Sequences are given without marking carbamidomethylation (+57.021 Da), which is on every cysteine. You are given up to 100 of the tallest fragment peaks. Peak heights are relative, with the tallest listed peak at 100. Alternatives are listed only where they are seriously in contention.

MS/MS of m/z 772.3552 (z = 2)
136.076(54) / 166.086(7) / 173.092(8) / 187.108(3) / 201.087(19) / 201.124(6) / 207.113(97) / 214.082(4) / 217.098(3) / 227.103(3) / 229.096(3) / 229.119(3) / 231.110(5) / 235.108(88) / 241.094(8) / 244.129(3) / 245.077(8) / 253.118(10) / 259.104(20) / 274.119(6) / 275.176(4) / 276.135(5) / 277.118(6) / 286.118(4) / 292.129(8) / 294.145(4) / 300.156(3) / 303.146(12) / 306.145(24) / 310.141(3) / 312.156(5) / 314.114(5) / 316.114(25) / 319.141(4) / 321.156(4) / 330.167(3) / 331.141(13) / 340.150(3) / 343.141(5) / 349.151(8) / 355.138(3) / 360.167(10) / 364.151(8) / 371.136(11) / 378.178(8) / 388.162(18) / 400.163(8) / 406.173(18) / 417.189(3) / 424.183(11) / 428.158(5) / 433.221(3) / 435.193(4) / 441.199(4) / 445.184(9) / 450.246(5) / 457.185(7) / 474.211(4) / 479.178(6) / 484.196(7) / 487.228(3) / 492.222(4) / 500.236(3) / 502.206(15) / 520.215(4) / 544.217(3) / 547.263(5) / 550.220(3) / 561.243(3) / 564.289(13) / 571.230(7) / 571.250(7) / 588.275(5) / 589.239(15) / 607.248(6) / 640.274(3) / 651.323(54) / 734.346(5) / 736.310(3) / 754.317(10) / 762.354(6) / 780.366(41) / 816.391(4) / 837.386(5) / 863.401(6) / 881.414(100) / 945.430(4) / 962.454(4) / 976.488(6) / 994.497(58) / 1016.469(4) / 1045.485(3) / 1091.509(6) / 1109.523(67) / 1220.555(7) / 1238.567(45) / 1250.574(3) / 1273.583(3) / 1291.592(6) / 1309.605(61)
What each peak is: 166.09 y1 +F; 294.15 y2 +Q; 450.25 y3 +R; 564.29 y4 +N; 651.32 y5 +S; 780.37 y6 +E; 881.41 y7 +T; 994.50 y8 +L; 1109.52 y9 +D; 1238.57 y10 +E; 1309.61 y11 +A; 235.11 b2 +AY; 306.15 b3 +A; 550.22 b5 +ED; 1250.57 b11; 276.14 y2-H2O; 277.12 y2-NH3; 433.22 y3-NH3; 547.26 y4-NH3; 762.35 y6-H2O; 863.40 y7-H2O; 976.49 y8-H2O; 1091.51 y9-H2O; 1220.56 y10-H2O; 1291.59 y11-H2O; 217.10 b2-H2O; 207.11 a2; 173.09 internal-AE-CO; 201.09 internal-AE; 201.12 internal-DL-CO; 229.12 internal-DL; 245.08 internal-ED; 312.16 internal-DLT-H2O; 316.11 internal-AED; 330.17 internal-DLT; 364.15 internal-YAE; 479.18 internal-YAED; 487.23 internal-ESNR; 136.08 Y immonium
Top candidate: AYAEDLTESNRQF (firm)
Modifications: none
Molecular formula: C66H98N18O25
Calculated monoisotopic mass: 1542.6951 Da
Backbone bonds with an ion: 11 of 12
Protein: Ufm1-specific protease (odr-8, Q94218)
Location: 77-89
Precursor neutral mass: 1542.696 Da
Stretches of unproven order: A1-Y2

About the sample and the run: The sample derives from Caenorhabditis elegans. Experimental condition: strain: syp-4::ha(ie29); gfp::cosa-1(meIs8); genotype: HA-tagged SYP-4, GFP-tagged COSA-1; material: meiotic nuclei from germline; time: young adult (48 hours after L1); medium: peptone-enriched nematode growth medium with E. coli OP50; treatment: bait: anti-HA antibody (SYP-4::HA); extract: anti-HA immunoprecipitation, in-gel digestion. Protease for the digest: chymotrypsin.